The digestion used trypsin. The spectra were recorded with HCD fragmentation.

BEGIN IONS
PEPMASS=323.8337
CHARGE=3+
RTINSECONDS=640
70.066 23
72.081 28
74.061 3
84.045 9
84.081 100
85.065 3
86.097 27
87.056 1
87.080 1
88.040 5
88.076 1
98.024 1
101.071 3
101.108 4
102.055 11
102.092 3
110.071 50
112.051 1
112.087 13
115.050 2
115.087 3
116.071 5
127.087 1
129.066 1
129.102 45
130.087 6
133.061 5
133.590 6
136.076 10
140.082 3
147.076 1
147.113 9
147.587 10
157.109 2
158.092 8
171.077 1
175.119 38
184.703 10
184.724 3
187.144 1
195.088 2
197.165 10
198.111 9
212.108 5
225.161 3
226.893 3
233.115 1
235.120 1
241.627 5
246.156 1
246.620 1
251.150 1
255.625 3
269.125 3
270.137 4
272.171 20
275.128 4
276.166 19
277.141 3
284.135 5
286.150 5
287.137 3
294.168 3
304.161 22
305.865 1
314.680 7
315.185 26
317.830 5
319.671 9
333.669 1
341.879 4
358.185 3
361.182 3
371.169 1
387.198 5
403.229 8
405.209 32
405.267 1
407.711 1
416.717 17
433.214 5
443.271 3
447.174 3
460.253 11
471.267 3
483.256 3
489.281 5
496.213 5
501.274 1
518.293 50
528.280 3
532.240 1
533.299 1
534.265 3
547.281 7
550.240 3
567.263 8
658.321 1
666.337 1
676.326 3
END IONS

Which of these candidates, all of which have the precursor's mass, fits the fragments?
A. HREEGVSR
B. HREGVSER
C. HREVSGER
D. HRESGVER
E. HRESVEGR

D: HRESGVER.

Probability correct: 0.99
Assigned peaks:
y1	175.119
y2	304.161
y3	403.229
y4	460.253
y5	547.281
y6	676.326
y7++	416.717
b2	294.168
b2++	147.587
b3++	212.108
b4++	255.625
b5	567.263
b5++	284.135
b6	666.337
b6++	333.669
y1-H2O	157.109
y1-NH3	158.092
y2-H2O	286.150
y2-NH3	287.137
y6-H2O	658.321
y7-H2O++	407.711
b2-NH3	277.141
b4-H2O++	246.620
b5-NH3	550.240
b5-H2O++	275.128
parent-H2O+++	317.830
immonium V	72.081
immonium E-H2O	84.045
immonium E	102.055
immonium H	110.071
immonium R-NH3	112.087